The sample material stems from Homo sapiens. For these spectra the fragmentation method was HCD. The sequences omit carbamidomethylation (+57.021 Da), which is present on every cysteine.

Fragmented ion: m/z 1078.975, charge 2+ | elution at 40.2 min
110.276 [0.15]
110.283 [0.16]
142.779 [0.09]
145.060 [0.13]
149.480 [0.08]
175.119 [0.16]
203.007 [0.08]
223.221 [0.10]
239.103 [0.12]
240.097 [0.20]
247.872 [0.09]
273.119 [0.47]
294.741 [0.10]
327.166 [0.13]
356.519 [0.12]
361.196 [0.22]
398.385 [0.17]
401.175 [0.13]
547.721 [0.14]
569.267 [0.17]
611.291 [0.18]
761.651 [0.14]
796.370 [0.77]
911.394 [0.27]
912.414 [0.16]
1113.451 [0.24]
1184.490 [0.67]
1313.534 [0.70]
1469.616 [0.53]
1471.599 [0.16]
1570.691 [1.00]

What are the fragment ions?
y(1) at 175.12; y(2) at 361.20; y(4) at 611.29; y(6) at 796.37; y(7) at 911.39; y(9) at 1113.45; y(10) at 1184.49; y(11) at 1313.53; y(13) at 1469.62; b(2) at 145.06; b(3) at 273.12; b(4) at 401.18; b(6)-H2O at 569.27

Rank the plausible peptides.
SGQQSVTGVEASDDANSYWR (very strong)

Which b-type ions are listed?
b2, b3 and b4.

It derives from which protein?
Stromal cell-derived factor 2-like protein 1 (SDF2L1, Q9HCN8), residues 64 to 83.